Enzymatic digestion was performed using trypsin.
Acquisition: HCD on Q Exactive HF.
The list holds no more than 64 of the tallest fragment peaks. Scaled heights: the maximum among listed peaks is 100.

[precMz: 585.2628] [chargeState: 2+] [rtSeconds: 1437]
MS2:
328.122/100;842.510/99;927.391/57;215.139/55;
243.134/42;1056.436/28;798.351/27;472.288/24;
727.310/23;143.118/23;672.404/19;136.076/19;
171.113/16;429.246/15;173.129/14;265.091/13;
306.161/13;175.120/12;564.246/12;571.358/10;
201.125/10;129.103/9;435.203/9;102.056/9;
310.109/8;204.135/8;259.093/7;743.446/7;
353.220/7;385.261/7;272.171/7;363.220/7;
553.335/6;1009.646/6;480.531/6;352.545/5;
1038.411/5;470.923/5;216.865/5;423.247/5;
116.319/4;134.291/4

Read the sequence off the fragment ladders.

The precursor at m/z 585.2628 with charge 2+ has a neutral mass of 1168.511 Da.

y series, reading in from the C-terminus, initial value water plus a proton (19.018):
y1 175.120: +156.102 = R
y2 306.161: +131.041 = M
y3 435.203: +129.042 = E
y4 564.246: +129.043 = E
y5 727.310: +163.064 = Y
y6 798.351: +71.041 = A
y7 927.391: +129.040 = E
y8 1056.436: +129.045 = E
End of the y ladder to MH+: 113.08 = L/I

Matched peptide: IEEAYEEMR. Calculated mass: 1168.507 Da. Telling L from I takes more than these masses.

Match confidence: very high
Ion assignments: 927.39 y7, 215.14 a2, 243.13 b2, 1056.44 y8, 798.35 y6, 727.31 y5, 136.08 immonium Y, 306.16 y2, 175.12 y1, 564.25 y4, 435.20 y3, 102.06 immonium E